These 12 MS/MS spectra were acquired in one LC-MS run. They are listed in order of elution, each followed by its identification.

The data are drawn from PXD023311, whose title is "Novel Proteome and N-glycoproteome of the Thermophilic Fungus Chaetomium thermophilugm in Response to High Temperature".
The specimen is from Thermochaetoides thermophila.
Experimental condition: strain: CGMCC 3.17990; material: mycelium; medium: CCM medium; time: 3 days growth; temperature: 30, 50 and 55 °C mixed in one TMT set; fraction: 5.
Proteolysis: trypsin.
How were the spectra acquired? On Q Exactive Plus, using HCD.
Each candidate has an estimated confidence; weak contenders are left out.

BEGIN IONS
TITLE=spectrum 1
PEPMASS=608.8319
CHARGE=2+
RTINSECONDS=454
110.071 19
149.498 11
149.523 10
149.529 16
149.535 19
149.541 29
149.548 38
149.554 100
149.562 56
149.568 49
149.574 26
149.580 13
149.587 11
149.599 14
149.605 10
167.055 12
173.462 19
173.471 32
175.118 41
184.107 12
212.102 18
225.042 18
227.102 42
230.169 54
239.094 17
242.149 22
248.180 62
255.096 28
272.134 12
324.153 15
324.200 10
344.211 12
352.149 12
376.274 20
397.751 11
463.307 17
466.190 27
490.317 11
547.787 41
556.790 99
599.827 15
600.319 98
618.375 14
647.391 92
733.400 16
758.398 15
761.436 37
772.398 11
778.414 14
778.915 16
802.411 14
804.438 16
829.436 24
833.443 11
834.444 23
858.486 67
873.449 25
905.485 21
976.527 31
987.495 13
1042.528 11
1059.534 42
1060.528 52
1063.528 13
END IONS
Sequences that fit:
  [+229.1629]-NANAASAVNR: 99%
Peak labels:
175.12 y1
230.17 intact tag
272.13 y2-NH3
344.21 b1
599.83 p-H2O++
600.32 b4
758.40 b6
802.41 y8
829.44 b7
873.45 y9
1042.53 b9

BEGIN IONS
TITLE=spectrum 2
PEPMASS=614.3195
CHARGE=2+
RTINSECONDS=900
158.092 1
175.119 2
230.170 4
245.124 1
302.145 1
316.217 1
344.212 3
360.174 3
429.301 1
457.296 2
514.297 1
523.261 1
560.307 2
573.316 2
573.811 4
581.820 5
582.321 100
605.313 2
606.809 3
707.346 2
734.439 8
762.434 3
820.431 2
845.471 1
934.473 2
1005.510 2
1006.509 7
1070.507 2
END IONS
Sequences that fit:
  [+229.1629]-NLGTFM[+15.9949]GSR: 90%
Peak labels:
158.09 y1-NH3
175.12 y1
230.17 intact tag
245.12 y2-NH3
302.15 y3-NH3
316.22 a1
344.21 b1
429.30 a2
457.30 b2
582.32 p-CH4SO++
605.31 p-H2O++
707.35 y7-CH4SO
734.44 a5
762.43 b5
820.43 y8-CH4SO
845.47 b6-CH4SO

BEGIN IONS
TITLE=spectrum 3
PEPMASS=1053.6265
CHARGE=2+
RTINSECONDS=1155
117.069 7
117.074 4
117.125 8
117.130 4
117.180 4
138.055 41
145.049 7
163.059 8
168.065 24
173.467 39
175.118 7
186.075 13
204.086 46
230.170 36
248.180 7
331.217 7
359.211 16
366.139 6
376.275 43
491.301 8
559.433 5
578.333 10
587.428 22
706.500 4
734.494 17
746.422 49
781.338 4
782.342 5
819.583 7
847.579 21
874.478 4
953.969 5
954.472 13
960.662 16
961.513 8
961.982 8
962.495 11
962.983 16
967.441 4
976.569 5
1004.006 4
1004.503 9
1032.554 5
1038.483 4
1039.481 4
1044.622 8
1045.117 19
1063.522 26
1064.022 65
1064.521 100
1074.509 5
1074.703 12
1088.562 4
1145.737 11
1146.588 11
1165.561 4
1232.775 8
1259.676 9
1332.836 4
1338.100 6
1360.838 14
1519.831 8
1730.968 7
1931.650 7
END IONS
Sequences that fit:
  [+229.1629]-K[+229.1629]FIINASQPASDK[+229.1629]: 99%
Peak labels:
230.17 intact tag
376.28 y1
491.30 y2
559.43 a1
578.33 y3
587.43 b1
706.50 a2
734.49 b2
746.42 y5
819.58 a3
847.58 b3
874.48 y6
960.66 b4
961.51 y7
1032.55 y8
1044.62 p-H2O++
1045.12 p-NH3++
1074.70 b5
1145.74 b6
1146.59 y9
1232.78 b7
1259.68 y10
1332.84 a8
1360.84 b8
1519.83 y12
1730.97 b12

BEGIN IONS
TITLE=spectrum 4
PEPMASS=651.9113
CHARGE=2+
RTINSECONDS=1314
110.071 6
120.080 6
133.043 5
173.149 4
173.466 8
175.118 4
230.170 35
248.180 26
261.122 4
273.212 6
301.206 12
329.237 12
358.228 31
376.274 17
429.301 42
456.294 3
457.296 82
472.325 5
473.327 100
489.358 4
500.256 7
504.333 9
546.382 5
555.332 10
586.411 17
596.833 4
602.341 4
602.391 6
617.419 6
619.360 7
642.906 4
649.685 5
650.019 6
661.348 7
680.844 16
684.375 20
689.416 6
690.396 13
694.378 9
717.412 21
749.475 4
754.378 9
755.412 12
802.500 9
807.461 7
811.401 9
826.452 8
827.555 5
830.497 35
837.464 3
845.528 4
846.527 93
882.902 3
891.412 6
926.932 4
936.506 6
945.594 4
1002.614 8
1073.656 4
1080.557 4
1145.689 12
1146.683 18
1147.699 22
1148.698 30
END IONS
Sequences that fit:
  [+229.1629]-AGVPYLPK[+229.1629]: 99%
Peak labels:
230.17 intact tag
261.12 int(PY)
273.21 a1
301.21 b1
358.23 b2
376.27 y1
429.30 a3
457.30 b3
473.33 y2
586.41 y3
642.91 p-H2O++
689.42 a5
717.41 b5
749.48 y4
802.50 a6
830.50 b6
846.53 y5
945.59 y6
1002.61 y7

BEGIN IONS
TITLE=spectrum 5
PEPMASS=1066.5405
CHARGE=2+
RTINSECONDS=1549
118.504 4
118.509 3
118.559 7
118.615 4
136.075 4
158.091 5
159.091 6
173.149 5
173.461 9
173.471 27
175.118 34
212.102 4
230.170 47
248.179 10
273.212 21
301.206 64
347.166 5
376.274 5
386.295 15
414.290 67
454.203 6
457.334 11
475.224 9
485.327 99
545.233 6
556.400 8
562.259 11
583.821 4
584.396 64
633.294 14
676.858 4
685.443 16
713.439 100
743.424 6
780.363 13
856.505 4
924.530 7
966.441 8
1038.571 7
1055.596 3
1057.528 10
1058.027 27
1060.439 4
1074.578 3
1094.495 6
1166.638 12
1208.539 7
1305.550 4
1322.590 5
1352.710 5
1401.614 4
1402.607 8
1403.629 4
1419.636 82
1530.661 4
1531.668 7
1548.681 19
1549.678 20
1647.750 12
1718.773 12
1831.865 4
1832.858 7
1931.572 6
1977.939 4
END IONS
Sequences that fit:
  [+229.1629]-ALAVEPNNQWFASGAGDR: 99%
Peak labels:
158.09 y1-NH3
159.09 immonium W
175.12 y1
212.10 int(PN)
230.17 intact tag
273.21 a1
301.21 b1
347.17 y3
386.30 a2
414.29 b2
454.20 int(PNNQ)
457.33 a3
475.22 y5
485.33 b3
545.23 y6-NH3
556.40 a4
562.26 y6
584.40 b4
633.29 y7
685.44 a5
713.44 b5
780.36 y8
924.53 b7
966.44 y9
1038.57 b8
1057.53 p-H2O++
1058.03 p-NH3++
1094.50 y10
1166.64 b9
1208.54 y11
1305.55 y12-NH3
1322.59 y12
1352.71 b10
1401.61 y13-H2O
1402.61 y13-NH3
1419.64 y13
1530.66 y14-H2O
1531.67 y14-NH3
1548.68 y14
1549.68 y14 M+1
1647.75 y15
1718.77 y16
1831.87 y17
1832.86 y17 M+1

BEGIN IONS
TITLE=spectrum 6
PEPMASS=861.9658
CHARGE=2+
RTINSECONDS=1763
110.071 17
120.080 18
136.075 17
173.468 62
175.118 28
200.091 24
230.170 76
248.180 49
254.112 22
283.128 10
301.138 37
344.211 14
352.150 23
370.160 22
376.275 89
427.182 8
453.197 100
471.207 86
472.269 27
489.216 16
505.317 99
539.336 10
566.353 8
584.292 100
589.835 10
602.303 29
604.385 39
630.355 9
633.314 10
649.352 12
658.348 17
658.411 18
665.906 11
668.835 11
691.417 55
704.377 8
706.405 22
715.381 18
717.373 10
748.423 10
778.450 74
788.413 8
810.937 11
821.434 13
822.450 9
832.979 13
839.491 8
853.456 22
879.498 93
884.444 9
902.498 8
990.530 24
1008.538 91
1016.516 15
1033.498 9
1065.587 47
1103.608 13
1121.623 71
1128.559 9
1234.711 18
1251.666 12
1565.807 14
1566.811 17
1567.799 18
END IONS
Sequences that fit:
  [+229.1629]-NQWPELMHALVR: 90%
Peak labels:
110.07 immonium H
175.12 y1
230.17 intact tag
344.21 b1
472.27 b2
630.36 a3
633.31 b8++
658.35 b3
668.84 b9++
839.49 y7
853.46 p-NH3++
884.44 b5
1065.59 y9
1128.56 b7
1251.67 y10

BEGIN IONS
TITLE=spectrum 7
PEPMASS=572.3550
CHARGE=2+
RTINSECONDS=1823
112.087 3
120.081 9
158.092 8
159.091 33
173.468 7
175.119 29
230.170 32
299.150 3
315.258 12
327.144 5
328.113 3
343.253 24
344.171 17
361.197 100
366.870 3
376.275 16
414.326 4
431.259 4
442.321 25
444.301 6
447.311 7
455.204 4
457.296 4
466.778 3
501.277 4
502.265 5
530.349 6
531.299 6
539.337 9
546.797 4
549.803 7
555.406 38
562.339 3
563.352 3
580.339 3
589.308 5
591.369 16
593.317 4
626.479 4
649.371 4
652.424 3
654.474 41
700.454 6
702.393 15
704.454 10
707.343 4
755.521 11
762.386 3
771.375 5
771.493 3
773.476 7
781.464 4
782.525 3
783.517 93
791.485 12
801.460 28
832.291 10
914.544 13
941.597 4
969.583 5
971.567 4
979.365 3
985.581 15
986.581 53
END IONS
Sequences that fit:
  [+229.1629]-LVLVEWR: 99%
Peak labels:
112.09 immonium R-NH3
158.09 y1-NH3
159.09 immonium W
175.12 y1
230.17 intact tag
315.26 a1
343.25 b1
344.17 y2-NH3
361.20 y2
414.33 a2
442.32 b2
555.41 b3
563.35 p-H2O++
589.31 y4
626.48 a4
654.47 b4
702.39 y5
755.52 a5
783.52 b5
801.46 y6

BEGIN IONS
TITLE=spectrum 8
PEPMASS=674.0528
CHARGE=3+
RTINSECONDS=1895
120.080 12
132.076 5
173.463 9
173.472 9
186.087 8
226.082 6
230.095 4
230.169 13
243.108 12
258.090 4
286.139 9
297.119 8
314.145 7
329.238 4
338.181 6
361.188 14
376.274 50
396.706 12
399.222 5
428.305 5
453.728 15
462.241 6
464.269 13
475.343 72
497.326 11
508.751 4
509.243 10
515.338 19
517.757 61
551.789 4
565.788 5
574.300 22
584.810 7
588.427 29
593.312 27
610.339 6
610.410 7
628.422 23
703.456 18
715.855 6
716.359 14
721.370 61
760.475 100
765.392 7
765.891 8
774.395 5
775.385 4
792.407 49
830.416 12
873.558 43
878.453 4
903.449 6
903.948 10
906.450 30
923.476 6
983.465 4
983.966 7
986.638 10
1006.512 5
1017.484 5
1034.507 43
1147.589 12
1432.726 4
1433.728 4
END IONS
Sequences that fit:
  [+229.1629]-AYEQANQLLGDIVK[+229.1629]: 99%
Peak labels:
186.09 int(AN)
230.17 intact tag
243.11 int(NQ)
286.14 int(LGD)
314.15 int(QAN)
376.27 y1
399.22 int(LLGD)
464.27 b2
475.34 y2
588.43 y3
593.31 b3
703.46 y4
721.37 b4
760.48 y5
774.40 b5-H2O
775.39 b5-NH3
792.41 b5
873.56 y6
878.45 a6
906.45 b6
986.64 y7
1006.51 a7
1017.48 b7-NH3
1034.51 b7
1147.59 b8
1432.73 b11
1433.73 b11 M+1

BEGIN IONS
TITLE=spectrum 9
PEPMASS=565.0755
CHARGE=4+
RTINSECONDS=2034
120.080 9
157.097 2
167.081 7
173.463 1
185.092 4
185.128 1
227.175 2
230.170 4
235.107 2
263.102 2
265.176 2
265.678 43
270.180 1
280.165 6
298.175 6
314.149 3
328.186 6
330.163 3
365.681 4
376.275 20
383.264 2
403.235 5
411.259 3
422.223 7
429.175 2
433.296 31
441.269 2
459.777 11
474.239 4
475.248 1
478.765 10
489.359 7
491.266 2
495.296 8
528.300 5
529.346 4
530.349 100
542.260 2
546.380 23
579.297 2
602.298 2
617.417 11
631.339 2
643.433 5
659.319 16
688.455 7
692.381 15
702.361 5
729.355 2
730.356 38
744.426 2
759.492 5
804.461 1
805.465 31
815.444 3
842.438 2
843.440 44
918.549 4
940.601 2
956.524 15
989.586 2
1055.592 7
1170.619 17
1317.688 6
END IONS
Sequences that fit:
  [+229.1629]-EDQGALLVDFPSLIPGK[+229.1629]: 99%
Peak labels:
120.08 immonium F
157.10 int(PS-CO)
167.08 int(PS-H2O)
185.09 int(PS)
185.13 int(AL)
227.18 int(LL)
230.17 intact tag
235.11 int(DF-CO)
263.10 int(DF)
265.68 y3++
280.17 int(PSL-H2O)
298.18 int(PSL)
328.19 int(LVD)
376.28 y1
411.26 int(PSLI)
433.30 y2
441.27 int(LLVD)
474.24 b2
530.35 y3
602.30 b3
643.43 y4
659.32 b4
702.36 a5
730.36 b5
815.44 a6
843.44 b6
940.60 y7
956.52 b7
1055.59 b8
1170.62 b9
1317.69 b10

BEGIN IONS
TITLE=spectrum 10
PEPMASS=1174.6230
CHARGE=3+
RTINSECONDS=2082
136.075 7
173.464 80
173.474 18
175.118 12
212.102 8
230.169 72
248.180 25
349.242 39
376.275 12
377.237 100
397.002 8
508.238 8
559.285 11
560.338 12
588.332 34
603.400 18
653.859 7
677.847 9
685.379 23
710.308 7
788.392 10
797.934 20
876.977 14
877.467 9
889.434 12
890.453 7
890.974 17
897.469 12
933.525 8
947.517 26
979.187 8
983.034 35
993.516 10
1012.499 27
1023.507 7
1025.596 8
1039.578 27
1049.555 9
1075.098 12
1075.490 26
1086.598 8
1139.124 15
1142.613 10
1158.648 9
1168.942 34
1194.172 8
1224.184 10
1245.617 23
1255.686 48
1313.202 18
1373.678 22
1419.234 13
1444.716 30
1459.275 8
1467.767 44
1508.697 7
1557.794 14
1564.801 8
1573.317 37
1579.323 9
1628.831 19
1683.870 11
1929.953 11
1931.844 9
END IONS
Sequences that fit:
  [+229.1629]-FPNPPDDK[+229.1629]PQWLALAQAVWTTQASPER: 99%
Peak labels:
175.12 y1
212.10 int(PN)
230.17 intact tag
349.24 a1
377.24 b1
559.29 y5
560.34 a3
588.33 b3
685.38 b4
788.39 y7
797.93 b10++
889.43 y8
890.97 b11++
897.47 b6
947.52 b12++
983.03 b13++
1012.50 b7
1039.58 b14++
1075.10 b15++
1139.12 b16++
1168.94 p-NH3+++
1224.18 b18++
1245.62 y11
1255.69 y20++
1313.20 y21++
1373.68 y12
1419.23 y23++
1444.72 y13
1459.28 y24-NH3++
1467.77 y24++
1557.79 y14
1564.80 y26-NH3++
1573.32 y26++
1628.83 y15

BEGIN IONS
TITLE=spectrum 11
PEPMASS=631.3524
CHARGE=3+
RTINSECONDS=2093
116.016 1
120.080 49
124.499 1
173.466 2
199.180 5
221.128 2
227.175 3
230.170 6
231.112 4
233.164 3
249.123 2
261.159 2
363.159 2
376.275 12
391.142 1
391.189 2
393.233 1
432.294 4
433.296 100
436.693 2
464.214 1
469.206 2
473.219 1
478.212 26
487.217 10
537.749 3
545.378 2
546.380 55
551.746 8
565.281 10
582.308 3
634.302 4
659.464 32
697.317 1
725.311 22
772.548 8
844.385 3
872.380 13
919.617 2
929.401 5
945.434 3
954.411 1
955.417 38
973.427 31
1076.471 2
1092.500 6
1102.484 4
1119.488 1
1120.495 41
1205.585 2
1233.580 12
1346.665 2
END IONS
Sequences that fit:
  [+229.1629]-YGDC[+57.0215]FTFILLGK[+229.1629]: 99%
Peak labels:
120.08 immonium F
199.18 int(IL-CO)
221.13 int(FT-CO)
227.18 int(IL)
230.17 intact tag
231.11 int(FT-H2O)
233.16 int(FI-CO)
249.12 int(FT)
261.16 int(FI)
376.28 y1
393.23 b1
433.30 y2
546.38 y3
565.28 b3
659.46 y4
697.32 a4
725.31 b4
772.55 y5
844.39 a5
872.38 b5
919.62 y6
945.43 a6
955.42 b6-H2O
973.43 b6
1092.50 a7
1102.48 b7-H2O
1120.50 b7
1205.59 a8
1233.58 b8
1346.67 b9

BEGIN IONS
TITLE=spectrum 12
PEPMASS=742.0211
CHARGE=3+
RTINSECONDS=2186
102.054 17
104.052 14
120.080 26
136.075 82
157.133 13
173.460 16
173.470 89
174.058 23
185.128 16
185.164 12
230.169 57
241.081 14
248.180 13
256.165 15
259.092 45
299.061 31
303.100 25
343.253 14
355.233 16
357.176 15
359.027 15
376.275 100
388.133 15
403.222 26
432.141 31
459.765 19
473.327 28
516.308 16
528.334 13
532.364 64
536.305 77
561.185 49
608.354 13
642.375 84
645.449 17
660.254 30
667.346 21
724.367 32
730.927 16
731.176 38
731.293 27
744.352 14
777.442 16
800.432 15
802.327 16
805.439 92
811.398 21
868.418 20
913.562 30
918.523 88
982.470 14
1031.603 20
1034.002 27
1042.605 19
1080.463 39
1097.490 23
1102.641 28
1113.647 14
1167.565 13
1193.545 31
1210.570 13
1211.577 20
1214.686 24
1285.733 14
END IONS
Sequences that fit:
  [+42.0106]-MEEEVAALVIDNGSGMC[+57.0215]K[+229.1629]: 99%
Peak labels:
102.05 immonium E
104.05 immonium M
174.06 b1
230.17 intact tag
256.17 int(AAL)
303.10 b2
355.23 int(VAAL)
376.28 y1
388.13 int(EEE)
432.14 b3
536.31 y2
561.19 b4
660.25 b5
667.35 y3
724.37 y4
731.29 b6
802.33 b7
811.40 y5
868.42 y6
982.47 y7
1080.46 y8-NH3
1097.49 y8
1193.55 y9-NH3
1210.57 y9